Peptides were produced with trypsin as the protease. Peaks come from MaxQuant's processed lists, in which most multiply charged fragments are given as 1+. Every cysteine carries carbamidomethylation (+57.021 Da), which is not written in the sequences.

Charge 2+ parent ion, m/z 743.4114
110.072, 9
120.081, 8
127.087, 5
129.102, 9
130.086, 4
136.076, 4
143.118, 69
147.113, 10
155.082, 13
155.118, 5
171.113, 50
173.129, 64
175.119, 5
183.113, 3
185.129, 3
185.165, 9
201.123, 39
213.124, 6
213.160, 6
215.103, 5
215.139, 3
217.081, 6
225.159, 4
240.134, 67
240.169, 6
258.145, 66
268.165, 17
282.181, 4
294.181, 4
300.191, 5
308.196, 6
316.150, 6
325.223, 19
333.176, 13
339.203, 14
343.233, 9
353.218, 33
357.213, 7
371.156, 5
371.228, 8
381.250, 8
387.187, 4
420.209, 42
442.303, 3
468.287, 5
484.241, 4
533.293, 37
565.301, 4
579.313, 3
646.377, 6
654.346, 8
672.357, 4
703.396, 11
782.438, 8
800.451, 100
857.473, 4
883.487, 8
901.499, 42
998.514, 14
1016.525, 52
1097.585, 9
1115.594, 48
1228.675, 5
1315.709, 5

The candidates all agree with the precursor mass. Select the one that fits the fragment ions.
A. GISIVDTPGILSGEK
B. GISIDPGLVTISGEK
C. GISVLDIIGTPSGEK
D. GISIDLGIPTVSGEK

The answer is A, GISIVDTPGILSGEK.

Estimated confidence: near certain, 99%
Matched peaks: internal PG-CO at 127.087 | y_1-H2O at 129.102 | y_1-NH3 at 130.086 | a_2 at 143.118 | y_1 at 147.113 | internal PG at 155.082 | b_2 at 171.113 | internal IS-CO at 173.129 | internal IS-H2O at 183.113 | internal IV-CO at 185.165 | internal IS at 201.123 | internal IV at 213.160 | internal VD at 215.103 | internal DT at 217.081 | b_3-H2O at 240.134 | b_3 at 258.145 | internal PGI at 268.165 | internal SIV-H2O at 282.181 | internal SIV at 300.191 | y_3-NH3 at 316.150 | y_3 at 333.176 | a_4 at 343.233 | b_4-H2O at 353.218 | internal DTPG at 371.156 | b_4 at 371.228 | internal PGIL at 381.250 | internal LSGE at 387.187 | y_4 at 420.209 | y_5 at 533.293 | y_6 at 646.377 | y_7 at 703.396 | y_8-H2O at 782.438 | y_8 at 800.451 | y_9-H2O at 883.487 | y_9 at 901.499 | y_10-H2O at 998.514 | y_10 at 1016.525 | y_11-H2O at 1097.585 | y_11 at 1115.594 | y_12 at 1228.675 | y_13 at 1315.709